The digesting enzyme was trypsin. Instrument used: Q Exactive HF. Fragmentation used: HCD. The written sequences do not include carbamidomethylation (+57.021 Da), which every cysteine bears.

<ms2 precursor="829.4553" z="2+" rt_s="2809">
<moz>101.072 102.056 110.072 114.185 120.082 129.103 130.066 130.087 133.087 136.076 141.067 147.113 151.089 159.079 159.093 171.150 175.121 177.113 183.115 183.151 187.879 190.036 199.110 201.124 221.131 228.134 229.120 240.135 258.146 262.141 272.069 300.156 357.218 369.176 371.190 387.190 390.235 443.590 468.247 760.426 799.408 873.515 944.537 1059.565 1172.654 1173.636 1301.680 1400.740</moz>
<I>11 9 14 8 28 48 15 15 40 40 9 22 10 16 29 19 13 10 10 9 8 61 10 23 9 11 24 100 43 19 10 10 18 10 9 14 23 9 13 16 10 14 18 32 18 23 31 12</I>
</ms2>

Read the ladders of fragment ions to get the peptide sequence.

The precursor at m/z 829.4553, charge 2+, has a neutral mass of 1656.896 Da.

The y-ion series, read from the C-terminus, with a start of 19.018 (water plus a proton):
y1 147.113: +128.095 = K
y2 262.141: +115.028 = D
y3 390.235: +128.094 = K
y? 760.426: +370.191 = a gap that this step does not resolve
y? 873.515: +113.089 = L/I
y? 944.537: +71.022 = A
y? 1059.565: +115.028 = D
y? 1172.654: +113.089 = L/I
y? 1301.680: +129.026 = E
y? 1400.740: +99.060 = V
Whole peptide (MH+) minus the last y ion: 257.16 = a gap that may be R + T (this step gives no order)

b-ion series, N-terminus onward, starting at 1.007 (a proton):
b2 159.079: +158.072 = a gap that may be A + S, or G + T (this step gives no order)
b3 258.146: +99.067 = V
b4 357.218: +99.072 = V

Result: (158.072 Da)VVELDAL(370.191 Da)KDK, incomplete where a mass is shown. I and L are not distinguished.

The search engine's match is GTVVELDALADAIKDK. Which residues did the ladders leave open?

158.072: GT, 158.069 by calculation
370.191: ADAI, 370.185 by calculation
Peptide mass: 1656.893 Da (calculated).

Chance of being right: 0.99
Fragment matches:
mz,ion
240.135,b3-18
129.103,y1-18
258.146,b3
1059.565,y10
1301.680,y12
229.120,int(VE)
390.235,y3
201.124,int(TV)
147.113,y1
262.141,y2
1172.654,y11
357.218,b4
944.537,y9
760.426,y7
159.079,b2
130.087,y1-17
873.515,y8
468.247,b5-18
1400.740,y13
300.156,int(LDA)
183.115,int(TV-18)
141.067,b2-18
102.056,imm(E)